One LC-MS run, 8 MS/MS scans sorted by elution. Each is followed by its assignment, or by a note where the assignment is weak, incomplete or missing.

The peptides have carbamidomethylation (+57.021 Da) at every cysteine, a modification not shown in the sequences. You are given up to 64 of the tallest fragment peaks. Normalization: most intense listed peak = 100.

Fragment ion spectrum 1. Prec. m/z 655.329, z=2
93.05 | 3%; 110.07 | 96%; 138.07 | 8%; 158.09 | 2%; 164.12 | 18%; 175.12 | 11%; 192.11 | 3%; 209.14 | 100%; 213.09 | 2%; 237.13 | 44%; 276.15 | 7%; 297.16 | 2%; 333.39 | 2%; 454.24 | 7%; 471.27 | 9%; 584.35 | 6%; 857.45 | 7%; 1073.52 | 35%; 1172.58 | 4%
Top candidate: HVSESGEIPAGAR
Assignment confidence: 0.99
Ions assigned: immonium H at 110.07; y_1-17 at 158.09; y_1 at 175.12; a_2 at 209.14; b_2 at 237.13; internal PAGA at 297.16; y_5-17 at 454.24; y_5 at 471.27; y_6 at 584.35; y_9 at 857.45; y_11 at 1073.52; y_12 at 1172.58

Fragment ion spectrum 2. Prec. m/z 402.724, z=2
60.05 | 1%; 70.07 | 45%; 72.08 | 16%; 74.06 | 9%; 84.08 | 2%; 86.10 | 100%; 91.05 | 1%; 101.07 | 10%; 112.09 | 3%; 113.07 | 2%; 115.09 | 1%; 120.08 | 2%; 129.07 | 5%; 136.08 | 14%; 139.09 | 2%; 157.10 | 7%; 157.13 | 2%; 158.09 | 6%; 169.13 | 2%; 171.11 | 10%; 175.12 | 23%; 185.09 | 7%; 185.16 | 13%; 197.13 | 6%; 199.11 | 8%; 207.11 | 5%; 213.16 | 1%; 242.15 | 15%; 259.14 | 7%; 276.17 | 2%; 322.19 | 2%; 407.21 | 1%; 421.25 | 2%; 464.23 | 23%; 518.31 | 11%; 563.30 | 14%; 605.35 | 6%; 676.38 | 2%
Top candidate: GAIVGMTR
Assignment confidence: 0.50
Alternative assignments: GALVGMTR, probability 0.50
Leucine and isoleucine cannot be told apart here.
Ions assigned, taking the likeliest candidate: immonium V at 72.08; immonium T at 74.06; immonium L/I at 86.10; a_2 at 101.07; immonium R-17 at 112.09; b_2 at 129.07; internal VG at 157.10; y_1-17 at 158.09; y_1 at 175.12; internal IV-28 at 185.16; internal IV at 213.16; b_3 at 242.15; y_2-17 at 259.14; y_2 at 276.17; y_3 at 407.21; y_4 at 464.23; y_5 at 563.30; y_6 at 676.38

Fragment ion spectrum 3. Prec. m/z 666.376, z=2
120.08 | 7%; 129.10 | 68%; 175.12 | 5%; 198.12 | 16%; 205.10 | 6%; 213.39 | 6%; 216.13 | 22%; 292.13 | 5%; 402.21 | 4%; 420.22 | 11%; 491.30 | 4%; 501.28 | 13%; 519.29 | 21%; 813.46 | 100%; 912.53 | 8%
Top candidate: FGSKVPGVGTQVR
Assignment confidence: 0.90
Ions assigned: immonium F at 120.08; y_1 at 175.12; internal SK-18 at 198.12; b_2 at 205.10; internal SK at 216.13; b_3 at 292.13; b_4-18 at 402.21; b_4 at 420.22; a_5 at 491.30; b_5-18 at 501.28; b_5 at 519.29; y_8 at 813.46; y_9 at 912.53

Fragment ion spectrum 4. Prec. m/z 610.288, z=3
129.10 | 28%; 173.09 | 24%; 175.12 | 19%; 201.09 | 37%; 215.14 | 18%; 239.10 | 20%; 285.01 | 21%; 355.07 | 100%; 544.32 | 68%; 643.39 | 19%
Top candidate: AEIEGEM(ox)GDTHVGLQAR
Assignment confidence: 0.90
Ions assigned: a_2 at 173.09; y_1 at 175.12; b_2 at 201.09; y_5 at 544.32; y_6 at 643.39

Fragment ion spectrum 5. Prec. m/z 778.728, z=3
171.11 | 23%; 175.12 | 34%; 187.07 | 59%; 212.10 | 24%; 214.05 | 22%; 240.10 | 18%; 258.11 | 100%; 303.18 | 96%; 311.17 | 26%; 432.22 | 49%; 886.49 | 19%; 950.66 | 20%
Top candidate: EGAVTGQVEPGAEPVRPIDEQR
Assignment confidence: 0.60
Ions assigned: internal AV at 171.11; y_1 at 175.12; b_2 at 187.07; b_3-18 at 240.10; b_3 at 258.11; y_2 at 303.18; y_3 at 432.22

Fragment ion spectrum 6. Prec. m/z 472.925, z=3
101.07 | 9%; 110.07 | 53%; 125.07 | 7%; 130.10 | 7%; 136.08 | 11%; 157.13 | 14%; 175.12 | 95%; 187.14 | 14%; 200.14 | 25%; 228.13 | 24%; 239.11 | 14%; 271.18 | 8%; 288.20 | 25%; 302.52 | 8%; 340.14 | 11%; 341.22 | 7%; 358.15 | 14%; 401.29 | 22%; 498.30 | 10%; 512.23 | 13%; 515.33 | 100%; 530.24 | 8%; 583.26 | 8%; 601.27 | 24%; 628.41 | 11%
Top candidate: GYHTAASTLNLIR
Assignment confidence: 0.50
Alternative assignments: GYHTAASTINLIR, probability 0.50
Leucine and isoleucine cannot be told apart here.
Ions assigned, taking the likeliest candidate: immonium H at 110.07; immonium Y at 136.08; y_1 at 175.12; internal LN-28 at 200.14; internal LN at 228.13; internal HT at 239.11; y_2-17 at 271.18; y_2 at 288.20; b_3-18 at 340.14; internal LNL at 341.22; b_3 at 358.15; y_3 at 401.29; y_4-17 at 498.30; b_5-18 at 512.23; y_4 at 515.33; b_5 at 530.24; b_6-18 at 583.26; b_6 at 601.27; y_5 at 628.41

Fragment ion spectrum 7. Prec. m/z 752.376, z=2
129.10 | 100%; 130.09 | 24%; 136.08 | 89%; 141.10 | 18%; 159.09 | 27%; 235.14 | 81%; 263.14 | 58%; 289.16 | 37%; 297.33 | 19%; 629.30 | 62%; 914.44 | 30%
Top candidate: VYVDLGEVPAGDNR
Assignment confidence: 0.90
Ions assigned: immonium Y at 136.08; a_2 at 235.14; b_2 at 263.14; y_2 at 289.16; y_6 at 629.30; y_9 at 914.44

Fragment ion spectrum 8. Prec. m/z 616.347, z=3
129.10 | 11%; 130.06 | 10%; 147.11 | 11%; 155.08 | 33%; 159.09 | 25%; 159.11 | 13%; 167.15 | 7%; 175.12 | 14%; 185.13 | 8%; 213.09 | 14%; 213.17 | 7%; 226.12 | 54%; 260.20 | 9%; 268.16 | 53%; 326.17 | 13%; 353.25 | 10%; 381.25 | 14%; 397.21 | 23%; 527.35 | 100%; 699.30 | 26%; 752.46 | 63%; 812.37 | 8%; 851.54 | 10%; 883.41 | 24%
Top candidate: VSGGDAPDIAIVPQPGLLK
Assignment confidence: 0.90
Protein: Sugar ABC transporter substrate-binding protein (DC432_01075, A0A2T7WZ50)
Ions assigned: y_1-18 at 129.10; y_1 at 147.11; internal PG at 155.08; a_2 at 159.11; internal IA at 185.13; internal PD at 213.09; b_3-18 at 226.12; y_2 at 260.20; internal PGL at 268.16; internal PDI at 326.17; internal AIVP at 381.25; internal APDI at 397.21; y_5 at 527.35; b_8 at 699.30; y_7 at 752.46; b_9 at 812.37; b_10 at 883.41

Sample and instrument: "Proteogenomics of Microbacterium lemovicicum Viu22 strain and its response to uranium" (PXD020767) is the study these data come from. Taxon: Microbacterium sp. LEw-1055. Sample conditions: strain: Viu22. For digestion, trypsin was used. Mass spectrometer: Q Exactive HF.